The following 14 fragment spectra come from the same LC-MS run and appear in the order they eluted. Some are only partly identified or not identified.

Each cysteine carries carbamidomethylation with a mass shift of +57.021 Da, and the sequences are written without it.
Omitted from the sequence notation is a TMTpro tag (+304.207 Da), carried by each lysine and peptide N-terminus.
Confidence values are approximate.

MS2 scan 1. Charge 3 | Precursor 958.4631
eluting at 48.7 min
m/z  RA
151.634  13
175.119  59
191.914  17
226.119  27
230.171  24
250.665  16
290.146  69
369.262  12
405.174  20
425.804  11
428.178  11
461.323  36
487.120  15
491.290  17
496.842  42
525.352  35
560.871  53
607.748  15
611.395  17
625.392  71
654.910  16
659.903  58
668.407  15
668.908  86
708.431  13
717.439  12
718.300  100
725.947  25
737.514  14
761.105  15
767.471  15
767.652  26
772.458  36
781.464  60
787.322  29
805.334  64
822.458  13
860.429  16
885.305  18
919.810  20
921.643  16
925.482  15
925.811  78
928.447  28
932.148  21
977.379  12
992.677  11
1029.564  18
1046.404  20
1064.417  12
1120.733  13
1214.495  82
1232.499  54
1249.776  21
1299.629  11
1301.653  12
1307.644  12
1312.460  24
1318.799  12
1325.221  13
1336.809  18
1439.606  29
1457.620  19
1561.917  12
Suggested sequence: KLAAGAESPQPAS[+79.9663]GN[+0.9840]SPSEDDR
Probability: 0.90
Chemical formula: C104[13C]14H192N29[15N]4O47P | Calculated mass: 2872.3737 Da | Cleavages seen: 16 of 21 | Source protein: Protein kinase C epsilon type (Prkce, P16054) | Taxon: Mus musculus | Order not fixed by the main ion series: P11-S13, G14-N15, P17-E19
Matched peaks:
y1	175.119
y2	290.146
y3	405.174
y6	718.300
y7	805.334
y9	977.379
y12	1312.460
b1	737.514
b1 2+	369.262
b2 2+	425.804
b3	921.643
b3 2+	461.323
b4	992.677
b4 2+	496.842
b5 2+	525.352
b6	1120.733
b6 2+	560.871
b7	1249.776
b7 2+	625.392
b8	1336.809
b8 2+	668.908
b9 2+	717.439
b10	1561.917
b10 2+	781.464
y7-H2O	787.322
y10-H3PO4	1046.404
y12-H3PO4	1214.495
y12-H3PO4 2+	607.748
y14-H3PO4	1439.606
b8-H2O	1318.799
b8-H2O 2+	659.903
b9-H2O 2+	708.431
b10-H2O 2+	772.458
b16-H3PO4 2+	1029.564
parent-H3PO4 3+	925.811
internal PQ	226.119

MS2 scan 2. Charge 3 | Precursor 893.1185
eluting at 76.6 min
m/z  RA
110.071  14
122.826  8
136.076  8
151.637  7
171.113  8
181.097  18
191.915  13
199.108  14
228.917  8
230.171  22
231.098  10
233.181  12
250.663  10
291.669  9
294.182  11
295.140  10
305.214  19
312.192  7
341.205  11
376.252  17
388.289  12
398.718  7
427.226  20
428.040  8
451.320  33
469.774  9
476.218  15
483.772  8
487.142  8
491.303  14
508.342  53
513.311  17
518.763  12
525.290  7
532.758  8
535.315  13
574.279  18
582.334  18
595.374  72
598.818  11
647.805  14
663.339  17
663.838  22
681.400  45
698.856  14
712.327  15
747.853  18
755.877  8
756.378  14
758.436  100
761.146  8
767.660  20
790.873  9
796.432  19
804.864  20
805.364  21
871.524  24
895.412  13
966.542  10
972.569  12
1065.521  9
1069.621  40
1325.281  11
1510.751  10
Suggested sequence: AHS[+79.9663]VN[+0.9840]GITEEANPTIYSGK
Probability: 0.90
Chemical formula: C101[13C]14H184N25[15N]4O41P | Calculated mass: 2676.3293 Da | Cleavages seen: 13 of 18 | Source protein: Cold shock domain-containing protein E1 (Csde1, Q91W50) | Taxon: Mus musculus | Order not fixed by the main ion series: S3-G6, T8-E9, A11-N12
Matched peaks:
y1	451.320
y2	508.342
y3	595.374
y4	758.436
y5	871.524
y6	972.569
y7	1069.621
y7 2+	535.315
b1	376.252
b2	513.311
b6 2+	476.218
b7 2+	532.758
b9 2+	647.805
b10 2+	712.327
b12 2+	804.864
b3-H3PO4	582.334
b3-H3PO4 2+	291.669
b4-H3PO4	681.400
b4-H3PO4 2+	341.205
b5-H3PO4	796.432
b5-H3PO4 2+	398.718
b6-H3PO4 2+	427.226
b7-H3PO4	966.542
b7-H3PO4 2+	483.772
b8-H2O 2+	574.279
b9-H3PO4 2+	598.818
b10-H3PO4 2+	663.339
b11-H3PO4 2+	698.856
b12-H3PO4	1510.751
b12-H3PO4 2+	755.877
internal GI	171.113
internal PT-H2O	181.097
internal PT	199.108
internal TE	231.098
internal PTI-H2O	294.182
internal PTI	312.192
imm. H	110.071
imm. Y	136.076
whole tag	305.214
b10-H3PO4 2+ isotope	663.838
b12-H3PO4 2+ isotope	756.378
b12 2+ isotope	805.364

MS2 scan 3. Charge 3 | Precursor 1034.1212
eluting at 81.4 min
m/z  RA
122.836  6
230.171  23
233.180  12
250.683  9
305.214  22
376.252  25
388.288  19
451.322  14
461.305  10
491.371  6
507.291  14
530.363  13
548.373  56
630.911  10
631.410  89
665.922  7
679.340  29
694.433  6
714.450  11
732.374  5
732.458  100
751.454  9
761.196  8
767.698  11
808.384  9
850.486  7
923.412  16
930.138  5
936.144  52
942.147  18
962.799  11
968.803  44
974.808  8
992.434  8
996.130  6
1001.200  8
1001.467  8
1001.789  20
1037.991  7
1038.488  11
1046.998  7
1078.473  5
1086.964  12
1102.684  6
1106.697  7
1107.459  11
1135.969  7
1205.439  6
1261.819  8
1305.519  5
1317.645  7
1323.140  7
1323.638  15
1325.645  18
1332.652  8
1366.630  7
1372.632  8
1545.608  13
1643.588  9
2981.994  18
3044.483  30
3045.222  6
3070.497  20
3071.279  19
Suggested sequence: AMGDEDS[+79.9663]DES[+79.9663]GGGS[+79.9663]PKPSPK
Probability: 0.98
Chemical formula: C101[13C]21H200N25[15N]6O53P3S | Calculated mass: 3099.3368 Da | Cleavages seen: 10 of 19 | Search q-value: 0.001 | Source protein: Disks large-associated protein 4 (Dlgap4, B1AZP2) | Taxon: Mus musculus | Order not fixed by the main ion series: G3-D4, S7-D8, E9-S14, P15-K16, P17-S18
Matched peaks:
y1	451.322
y2	548.373
y4	732.458
y6	1261.819
y6 2+	631.410
b1	376.252
b2	507.291
b4	679.340
b5	808.384
b6	923.412
b8	1205.439
y2-H2O	530.363
y4-H2O	714.450
y7-H3PO4 2+	665.922
y8-H3PO4 2+	694.433
y10-H3PO4 2+	751.454
b7-H3PO4	992.434
b8-H3PO4	1107.459
b16-H3PO4 2+	1135.969
parent-H3PO4 3+	1001.467
whole tag	305.214

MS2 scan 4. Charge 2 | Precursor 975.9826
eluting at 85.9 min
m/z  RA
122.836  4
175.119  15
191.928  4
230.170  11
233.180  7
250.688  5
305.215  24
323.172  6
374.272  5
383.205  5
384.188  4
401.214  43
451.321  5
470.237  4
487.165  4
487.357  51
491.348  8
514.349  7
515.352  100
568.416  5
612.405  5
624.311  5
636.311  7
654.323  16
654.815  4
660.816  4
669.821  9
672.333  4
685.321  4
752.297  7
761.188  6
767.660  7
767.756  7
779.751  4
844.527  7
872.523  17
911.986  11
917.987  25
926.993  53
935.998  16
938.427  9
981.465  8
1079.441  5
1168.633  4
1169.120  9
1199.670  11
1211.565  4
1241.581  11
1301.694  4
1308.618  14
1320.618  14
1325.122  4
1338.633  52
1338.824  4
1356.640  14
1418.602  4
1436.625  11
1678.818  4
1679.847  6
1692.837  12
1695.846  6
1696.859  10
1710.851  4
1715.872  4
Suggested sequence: PLPPYPTEPSS[+79.9663]PER
Probability: 0.80
Matched peaks:
y1	175.119
y3	401.214
y6	752.297
y9	1079.441
y12	1436.625
b2	515.352
b3	612.405
b5	872.523
b8	1199.670
y3-H2O	383.205
y3-NH3	384.188
y4-H3PO4	470.237
y6-H3PO4	654.323
y9-H3PO4	981.465
y11-H3PO4	1241.581
y12-H3PO4	1338.633
y12-H2O	1418.602
y12-H3PO4 2+	669.821
a1	374.272
a2	487.357
a5	844.527
parent-H3PO4 2+	926.993
internal PPYPTE	685.321
whole tag	305.215

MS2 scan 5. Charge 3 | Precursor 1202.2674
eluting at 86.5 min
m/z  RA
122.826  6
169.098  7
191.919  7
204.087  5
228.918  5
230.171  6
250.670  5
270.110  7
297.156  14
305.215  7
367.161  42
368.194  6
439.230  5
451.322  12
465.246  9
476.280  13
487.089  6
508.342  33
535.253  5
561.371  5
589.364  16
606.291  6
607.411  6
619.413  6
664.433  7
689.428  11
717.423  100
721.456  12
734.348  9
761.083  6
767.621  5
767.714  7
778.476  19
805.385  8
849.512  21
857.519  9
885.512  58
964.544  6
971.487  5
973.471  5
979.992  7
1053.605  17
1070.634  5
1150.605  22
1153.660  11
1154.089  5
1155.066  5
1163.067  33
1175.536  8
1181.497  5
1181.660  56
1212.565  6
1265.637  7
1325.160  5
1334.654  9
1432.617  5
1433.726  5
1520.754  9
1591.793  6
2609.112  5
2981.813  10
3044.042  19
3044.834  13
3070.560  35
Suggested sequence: GNLQPAPAQPPGDPAAQAS[+79.9663]VSN[+0.9840]GEDAGGGVGK picked at isotope +1
Probability: 0.90
Chemical formula: C137[13C]14H242N39[15N]4O56P | Calculated mass: 3602.7499 Da | Cleavages seen: 16 of 31 | Source protein: Ubiquitin domain-containing protein UBFD1 (Ubfd1, Q78JW9) | Taxon: Mus musculus | Order not fixed by the main ion series: G1-N2, P5-A6, P7-A8, P10-S21, G23-E24
Matched peaks:
y1	451.322
y2	508.342
y3	607.411
y4	664.433
y5	721.456
y6	778.476
y7	849.512
y8	964.544
y10	1150.605
y11	1265.637
b2	476.280
b3	589.364
b4	717.423
b6	885.512
b8	1053.605
b9	1181.660
y12-H2O	1334.654
y13-H2O	1433.726
y14-H3PO4	1520.754
y15-H3PO4	1591.793
y19-H3PO4 2+	979.992
y23-H3PO4 2+	1163.067
a3	561.371
a4	689.428
a6	857.519
a9	1153.660
internal PA	169.098
internal PGD	270.110
internal QPA	297.156
internal PPGD	367.161
internal APAQ	368.194
internal PAAQA	439.230
internal PAPAQ	465.246
internal PPGDPA	535.253
whole tag	305.215

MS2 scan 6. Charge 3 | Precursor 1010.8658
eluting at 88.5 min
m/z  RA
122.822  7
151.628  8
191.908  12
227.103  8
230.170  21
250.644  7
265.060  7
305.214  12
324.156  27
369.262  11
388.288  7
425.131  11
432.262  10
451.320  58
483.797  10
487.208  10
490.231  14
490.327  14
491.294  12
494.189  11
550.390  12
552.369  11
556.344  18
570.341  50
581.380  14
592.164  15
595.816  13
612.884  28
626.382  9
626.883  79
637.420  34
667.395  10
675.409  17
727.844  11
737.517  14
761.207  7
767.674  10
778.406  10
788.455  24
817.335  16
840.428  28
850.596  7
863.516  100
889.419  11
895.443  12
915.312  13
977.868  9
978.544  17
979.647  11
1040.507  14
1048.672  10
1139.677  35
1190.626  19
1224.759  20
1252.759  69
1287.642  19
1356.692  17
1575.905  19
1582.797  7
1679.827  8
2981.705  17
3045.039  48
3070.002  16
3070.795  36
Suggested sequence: KLECLPPEPS[+79.9663]PDDPESVK picked at isotope +1
Probability: 0.99
Chemical formula: C112[13C]21H217N24[15N]6O44PS | Calculated mass: 3028.5650 Da | Cleavages seen: 13 of 17 | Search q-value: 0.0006 | Source protein: FAS-associated factor 2 (Faf2, Q3TDN2) | Taxon: Mus musculus | Order not fixed by the main ion series: P7-E8, P9-S10, P11-D12, P14-E15
Matched peaks:
y1	451.320
y2	550.390
y3	637.420
y5	863.516
y5 2+	432.262
y6	978.544
y8	1190.626
y8 2+	595.816
y10 2+	727.844
y13 2+	889.419
b1	737.517
b1 2+	369.262
b2	850.596
b3	979.647
b3 2+	490.327
b4	1139.677
b4 2+	570.341
b5	1252.759
b5 2+	626.883
b6 2+	675.409
b8	1575.905
b8 2+	788.455
y10-H3PO4	1356.692
y12-H3PO4	1582.797
y13-H3PO4 2+	840.428
a5	1224.759
parent-H3PO4 3+	977.868
internal PE	227.103
internal PS[+79.9663]	265.060
internal PPE	324.156
internal PS[+79.9663]PDD	592.164
whole tag	305.214

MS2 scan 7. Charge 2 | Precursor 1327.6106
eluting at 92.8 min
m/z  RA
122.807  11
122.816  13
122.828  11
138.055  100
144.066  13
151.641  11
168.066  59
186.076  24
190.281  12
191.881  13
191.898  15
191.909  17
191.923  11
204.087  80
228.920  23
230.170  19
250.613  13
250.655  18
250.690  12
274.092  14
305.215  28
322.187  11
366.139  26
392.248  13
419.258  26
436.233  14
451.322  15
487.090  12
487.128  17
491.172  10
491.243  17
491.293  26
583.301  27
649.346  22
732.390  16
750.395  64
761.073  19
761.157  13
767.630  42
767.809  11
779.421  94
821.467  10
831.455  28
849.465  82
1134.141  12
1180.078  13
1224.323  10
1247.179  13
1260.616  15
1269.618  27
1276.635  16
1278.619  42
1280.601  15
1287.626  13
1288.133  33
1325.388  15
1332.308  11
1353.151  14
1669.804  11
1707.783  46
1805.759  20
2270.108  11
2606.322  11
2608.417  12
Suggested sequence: NTETVPSQN[+0.9840]NSGSSS[+79.9663]PVFNFR
Probability: 0.85
Chemical formula: C103[13C]7H170N29[15N]2O43P | Calculated mass: 2653.1982 Da | Cleavages seen: 9 of 20 | Source protein: Calmodulin-regulated spectrin-associated protein 3 (Camsap3, Q80VC9) | Taxon: Mus musculus | Order not fixed by the main ion series: T2-E3, P6-N9, N10-S15, P16-V17, F20-R21
Matched peaks:
y2	322.187
y3	436.233
y4	583.301
y6	779.421
y16	1805.759
b1	419.258
b3	649.346
b4	750.395
b5	849.465
b9	1276.635
y12-H3PO4	1280.601
y16-H3PO4	1707.783
b4-H2O	732.390
b5-H2O	831.455
a5	821.467
parent-H3PO4 2+	1278.619
whole tag	305.215

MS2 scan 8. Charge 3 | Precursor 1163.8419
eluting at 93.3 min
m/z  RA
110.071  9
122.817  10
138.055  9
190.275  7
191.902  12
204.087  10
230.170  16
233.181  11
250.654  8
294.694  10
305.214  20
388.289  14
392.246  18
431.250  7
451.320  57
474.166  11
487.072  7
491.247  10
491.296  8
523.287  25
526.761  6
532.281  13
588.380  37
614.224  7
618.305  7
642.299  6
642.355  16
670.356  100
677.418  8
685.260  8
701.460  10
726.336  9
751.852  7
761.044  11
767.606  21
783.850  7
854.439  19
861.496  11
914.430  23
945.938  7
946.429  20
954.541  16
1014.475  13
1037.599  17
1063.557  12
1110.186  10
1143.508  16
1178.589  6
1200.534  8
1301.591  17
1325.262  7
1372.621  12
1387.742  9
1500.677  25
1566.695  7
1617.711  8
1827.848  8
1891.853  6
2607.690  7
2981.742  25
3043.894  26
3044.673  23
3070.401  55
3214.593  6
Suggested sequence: SMFPSCEGTAQPLDN[+0.9840]S[+79.9663]M[+15.9949]GDSDCLHK
Probability: 0.90
Chemical formula: C128[13C]14H224N33[15N]4O54PS4 | Calculated mass: 3488.4891 Da | Cleavages seen: 17 of 24 | Source protein: Cannabinoid receptor 1 (Cnr1, P47746) | Taxon: Mus musculus | Order not fixed by the main ion series: P4-S5, P12-M17, S20-D21
Matched peaks:
y1	451.320
y2	588.380
y2 2+	294.694
y3	701.460
y4	861.496
y4 2+	431.250
y6	1063.557
y6 2+	532.281
y7	1178.589
y8 2+	618.305
b1	392.246
b2	523.287
b3	670.356
b5	854.439
b6	1014.475
b7	1143.508
b8	1200.534
b9	1301.591
b10	1372.621
b11	1500.677
y10-H3PO4 2+	726.336
y11-H3PO4	1566.695
y11-H3PO4 2+	783.850
y14-H3PO4	1891.853
y14-H3PO4 2+	946.429
a3	642.355
internal PSCE	474.166
imm. H	110.071
whole tag	305.214

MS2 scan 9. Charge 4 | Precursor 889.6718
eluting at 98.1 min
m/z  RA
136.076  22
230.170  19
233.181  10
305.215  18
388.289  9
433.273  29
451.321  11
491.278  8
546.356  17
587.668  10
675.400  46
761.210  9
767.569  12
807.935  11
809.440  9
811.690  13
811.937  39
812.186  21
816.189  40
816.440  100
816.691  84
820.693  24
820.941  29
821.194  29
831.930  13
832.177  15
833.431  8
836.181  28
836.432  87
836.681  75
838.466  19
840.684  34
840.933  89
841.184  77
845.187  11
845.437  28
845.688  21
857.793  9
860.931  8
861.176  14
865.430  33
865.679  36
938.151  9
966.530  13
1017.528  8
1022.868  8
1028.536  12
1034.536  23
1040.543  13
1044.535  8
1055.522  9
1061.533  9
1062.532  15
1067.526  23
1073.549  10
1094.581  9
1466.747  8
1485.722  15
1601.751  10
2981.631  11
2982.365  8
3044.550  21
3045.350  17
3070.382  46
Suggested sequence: QLEYQQFEDDKLS[+79.9663]QRS[+79.9663]SSS[+79.9663]K
Probability: 0.15
Lower-ranked matches: QLEYQQFEDDKLS[+79.9663]QRSSS[+79.9663]S[+79.9663]K (0.10); QLEYQQFEDDKLSQRS[+79.9663]S[+79.9663]SS[+79.9663]K (0.10); QLEYQQFEDDKLS[+79.9663]QRSS[+79.9663]SS[+79.9663]K (0.10)
Matched peaks (first sequence):
y1	451.321
b1	433.273
b2	546.356
b3	675.400
b4	838.466
b5	966.530
b6	1094.581
b9	1485.722
imm. Y	136.076
whole tag	305.215

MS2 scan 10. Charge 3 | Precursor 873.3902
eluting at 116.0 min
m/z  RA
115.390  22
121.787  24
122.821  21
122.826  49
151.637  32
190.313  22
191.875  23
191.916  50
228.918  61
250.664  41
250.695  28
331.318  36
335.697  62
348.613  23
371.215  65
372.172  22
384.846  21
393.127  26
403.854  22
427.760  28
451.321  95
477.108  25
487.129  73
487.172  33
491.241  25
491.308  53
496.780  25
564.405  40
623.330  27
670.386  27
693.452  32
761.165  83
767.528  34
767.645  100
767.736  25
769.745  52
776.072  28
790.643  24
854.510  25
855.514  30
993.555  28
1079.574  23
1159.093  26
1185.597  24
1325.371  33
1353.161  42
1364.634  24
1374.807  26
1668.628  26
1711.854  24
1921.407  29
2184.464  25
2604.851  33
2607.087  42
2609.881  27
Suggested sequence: LDHALSS[+79.9663]PS[+79.9663]S[+79.9663]PCEEIK
Probability: 0.40
Lower-ranked matches: LDHALS[+79.9663]S[+79.9663]PSS[+79.9663]PCEEIK (0.30); LDHALS[+79.9663]S[+79.9663]PS[+79.9663]SPCEEIK (0.10); LDHALS[+79.9663]SPS[+79.9663]S[+79.9663]PCEEIK (0.10)
Source protein: Phytanoyl-CoA hydroxylase-interacting protein-like (Phyhipl, Q8BGT8) | Taxon: Mus musculus
Matched peaks (first sequence):
y1	451.321
y2	564.405
y3	693.452
y6	1079.574
b3	670.386
b3 2+	335.697
b4 2+	371.215
b5	854.510
b5 2+	427.760

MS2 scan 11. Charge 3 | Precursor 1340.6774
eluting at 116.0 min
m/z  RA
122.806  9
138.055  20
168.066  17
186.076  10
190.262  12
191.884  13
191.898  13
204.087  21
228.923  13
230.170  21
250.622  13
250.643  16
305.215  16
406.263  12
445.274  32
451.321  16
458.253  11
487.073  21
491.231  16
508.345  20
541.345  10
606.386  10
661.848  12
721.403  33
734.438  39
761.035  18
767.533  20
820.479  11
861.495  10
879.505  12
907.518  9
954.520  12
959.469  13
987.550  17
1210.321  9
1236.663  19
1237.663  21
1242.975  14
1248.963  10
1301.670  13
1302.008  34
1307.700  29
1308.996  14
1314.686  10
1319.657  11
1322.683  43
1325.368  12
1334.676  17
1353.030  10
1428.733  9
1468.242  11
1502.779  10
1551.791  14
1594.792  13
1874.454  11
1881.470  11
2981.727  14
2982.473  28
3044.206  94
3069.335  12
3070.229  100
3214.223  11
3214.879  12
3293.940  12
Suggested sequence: TVTDVSTIDGNAAELVSGRPLSDTTEPSS[+79.9663]PEGK picked at isotope +1
Probability: 0.70
Lower-ranked matches: TVTDVSTIDGNAAELVSGRPLSDTTEPS[+79.9663]SPEGK picked at isotope +1 (0.15)
Source protein: Isoform 7 of PALM2-AKAP2 fusion protein (Pakap, O54931-7) | Taxon: Mus musculus
Matched peaks (first sequence):
y1	451.321
y2	508.345
y4	734.438
b1	406.263
b3	606.386
b4	721.403
b5	820.479
b6	907.518
b9	1236.663
y7-H3PO4	987.550
y23-H3PO4 2+	1314.686
parent-H3PO4 3+	1307.700
parent-NH3 3+	1334.676
whole tag	305.215
b9 isotope	1237.663

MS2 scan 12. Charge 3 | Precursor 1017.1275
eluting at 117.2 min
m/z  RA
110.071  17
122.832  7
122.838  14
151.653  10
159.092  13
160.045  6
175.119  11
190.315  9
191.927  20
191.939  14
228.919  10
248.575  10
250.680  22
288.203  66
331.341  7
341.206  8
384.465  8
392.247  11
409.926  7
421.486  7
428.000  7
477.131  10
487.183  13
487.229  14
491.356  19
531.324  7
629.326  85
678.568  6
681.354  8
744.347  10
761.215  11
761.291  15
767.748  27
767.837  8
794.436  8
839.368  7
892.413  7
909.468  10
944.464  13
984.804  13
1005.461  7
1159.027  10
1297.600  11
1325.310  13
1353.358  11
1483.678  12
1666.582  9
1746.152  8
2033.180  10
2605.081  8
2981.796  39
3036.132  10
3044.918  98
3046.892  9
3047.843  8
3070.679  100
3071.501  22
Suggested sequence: SGS[+79.9663]YLN[+0.9840]SSINSAWSEHSLDPEDIR
Probability: 0.80
Lower-ranked matches: SGS[+79.9663]YLNSSIN[+0.9840]SAWSEHSLDPEDIR (0.05)
Source protein: Metabotropic glycine receptor (Gpr158, Q8C419) | Taxon: Mus musculus
Matched peaks (first sequence):
y1	175.119
y2	288.203
y5	629.326
y6	744.347
y8	944.464
y11	1297.600
y12	1483.678
b1	392.247
b5	892.413
b4-H3PO4	681.354
b5-H3PO4	794.436
b6-H3PO4	909.468
imm. H	110.071
imm. W	159.092

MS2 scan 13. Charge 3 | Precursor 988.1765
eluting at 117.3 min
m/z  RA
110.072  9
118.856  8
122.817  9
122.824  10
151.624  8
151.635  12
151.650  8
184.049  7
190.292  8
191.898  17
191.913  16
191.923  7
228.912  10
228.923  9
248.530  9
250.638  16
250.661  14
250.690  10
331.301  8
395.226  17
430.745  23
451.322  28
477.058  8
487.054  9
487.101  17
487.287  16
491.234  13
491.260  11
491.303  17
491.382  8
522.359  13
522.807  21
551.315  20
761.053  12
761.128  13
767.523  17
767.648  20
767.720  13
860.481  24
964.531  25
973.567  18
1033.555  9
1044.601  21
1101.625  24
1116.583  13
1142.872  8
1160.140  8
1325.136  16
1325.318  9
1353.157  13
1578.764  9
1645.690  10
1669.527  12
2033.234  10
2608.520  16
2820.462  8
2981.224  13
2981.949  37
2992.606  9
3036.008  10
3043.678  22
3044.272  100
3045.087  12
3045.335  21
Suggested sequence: QVQEAIAGISSAAQATS[+79.9663]PTDEAK picked at isotope +1
Probability: 0.75
Lower-ranked matches: QVQEAIAGIS[+79.9663]SAAQATSPTDEAK picked at isotope +1 (0.05)
Matched peaks (first sequence):
y1	451.322
y2	522.359
y6	964.531
b5	860.481
b6	973.567
b7	1044.601
b8	1101.625
y7-H3PO4	1033.555

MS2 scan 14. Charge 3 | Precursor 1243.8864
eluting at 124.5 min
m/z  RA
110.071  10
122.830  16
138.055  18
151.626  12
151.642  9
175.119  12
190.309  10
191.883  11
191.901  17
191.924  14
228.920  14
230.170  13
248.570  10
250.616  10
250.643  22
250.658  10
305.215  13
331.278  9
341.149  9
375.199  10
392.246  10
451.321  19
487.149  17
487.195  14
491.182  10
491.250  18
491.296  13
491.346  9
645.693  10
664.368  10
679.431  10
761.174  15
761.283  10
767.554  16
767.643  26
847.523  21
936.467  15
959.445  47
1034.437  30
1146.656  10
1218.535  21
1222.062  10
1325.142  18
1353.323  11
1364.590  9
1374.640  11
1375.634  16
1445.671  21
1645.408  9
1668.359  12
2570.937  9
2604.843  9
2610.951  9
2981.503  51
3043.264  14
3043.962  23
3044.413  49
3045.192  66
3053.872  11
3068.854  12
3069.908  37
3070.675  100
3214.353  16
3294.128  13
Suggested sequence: SS[+79.9663]STTDAPTSSSVM[+15.9949]EIACAAGVCVPGEEATAER picked at isotope +1
Probability: 0.25
Lower-ranked matches: SSSTT[+79.9663]DAPTSSSVM[+15.9949]EIACAAGVCVPGEEATAER picked at isotope +1 (0.25); SSS[+79.9663]TTDAPTSSSVM[+15.9949]EIACAAGVCVPGEEATAER picked at isotope +1 (0.25); SSST[+79.9663]TDAPTSSSVM[+15.9949]EIACAAGVCVPGEEATAER picked at isotope +1 (0.15)
Source protein: Transmembrane and coiled-coil domains protein 1 (Tmcc1, Q69ZZ6) | Taxon: Mus musculus
Matched peaks (first sequence):
y1	175.119
y3	375.199
y9	959.445
y11	1218.535
y13	1374.640
y14	1445.671
b1	392.246
b7	1034.437
b7-H3PO4	936.467
whole tag	305.215
y13 isotope	1375.634

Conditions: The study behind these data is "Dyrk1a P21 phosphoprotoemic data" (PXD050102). Organism(s): Mus musculus. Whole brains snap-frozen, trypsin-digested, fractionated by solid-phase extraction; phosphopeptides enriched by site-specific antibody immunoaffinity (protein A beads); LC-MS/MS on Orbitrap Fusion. Recorded for this sample: material: whole brain; time: postnatal day 21; extract: phosphopeptide immunoaffinity enrichment. Digestion: trypsin. The peptide ions were fragmented by HCD; the mass spectrometer was Orbitrap Fusion.